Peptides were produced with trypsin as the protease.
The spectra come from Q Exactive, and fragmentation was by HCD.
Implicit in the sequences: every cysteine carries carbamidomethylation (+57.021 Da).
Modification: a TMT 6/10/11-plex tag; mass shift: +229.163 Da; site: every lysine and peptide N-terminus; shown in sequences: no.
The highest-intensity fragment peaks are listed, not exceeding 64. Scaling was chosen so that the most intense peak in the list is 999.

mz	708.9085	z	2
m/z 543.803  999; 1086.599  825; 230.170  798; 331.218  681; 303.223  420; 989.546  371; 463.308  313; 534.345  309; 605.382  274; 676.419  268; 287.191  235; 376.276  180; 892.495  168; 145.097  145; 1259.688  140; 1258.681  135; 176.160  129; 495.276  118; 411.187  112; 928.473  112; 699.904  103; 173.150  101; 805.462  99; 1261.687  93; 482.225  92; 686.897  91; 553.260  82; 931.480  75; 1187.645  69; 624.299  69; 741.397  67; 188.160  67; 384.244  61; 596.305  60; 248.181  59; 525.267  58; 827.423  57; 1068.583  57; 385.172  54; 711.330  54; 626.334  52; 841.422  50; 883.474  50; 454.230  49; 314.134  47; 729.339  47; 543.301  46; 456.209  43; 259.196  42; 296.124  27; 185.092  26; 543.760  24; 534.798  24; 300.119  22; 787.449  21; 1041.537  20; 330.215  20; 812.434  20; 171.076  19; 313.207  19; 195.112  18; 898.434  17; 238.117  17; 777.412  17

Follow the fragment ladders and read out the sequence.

For the precursor at m/z 708.9085 in charge state 2+, the neutral mass is 1415.802 Da.

y series, reading in from the C-terminus, initial value water plus a proton (19.018):
y1 376.276: +357.258 = K(+229.16)
y2 463.308: +87.032 = S
y3 534.345: +71.037 = A
y4 605.382: +71.037 = A
y5 676.419: +71.037 = A
y6 805.462: +129.043 = E
y7 892.495: +87.033 = S
y8 989.546: +97.051 = P
y9 1086.599: +97.053 = P
From the last y ion to the intact peptide (MH+): 330.21 = T with the terminal +229.16

b series read N-terminus first; origin at a proton (1.007):
b1 331.218: +330.211 = T with the terminal +229.16
b ion 741.397: +410.179 = an unassigned stretch
b ion 812.434: +71.037 = A
b ion 883.474: +71.040 = A
b ion 1041.537: +158.063 = possibly A + S, or G + T (order not shown)
Last b ion to whole peptide (MH+, less water): 357.26 = K(+229.16)

The matched peptide reads TPPSEAAASK and has a calculated mass of 1415.803 Da.

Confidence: confident
Peak annotations: 376.276 y1 +K; 463.308 y2 +S; 534.345 y3 +A; 605.382 y4 +A; 676.419 y5 +A; 805.462 y6 +E; 892.495 y7 +S; 989.546 y8 +P; 495.276 y8^2; 1086.599 y9 +P; 543.803 y9^2; 331.218 b1 +T; 741.397 b5; 812.434 b6 +A; 883.474 b7 +A; 1041.537 b9 +AS; 787.449 y6-H2O; 1068.583 y9-H2O; 534.798 y9-H2O^2; 303.223 a1; 699.904 parent-H2O^2; 185.092 PS internal; 195.112 PP internal; 296.124 PSE-H2O internal; 314.134 PSE internal; 385.172 PSEA internal; 411.187 PPSE internal; 456.209 PSEAA internal; 482.225 PPSEA internal; 553.260 PPSEAA internal; 230.170 intact tag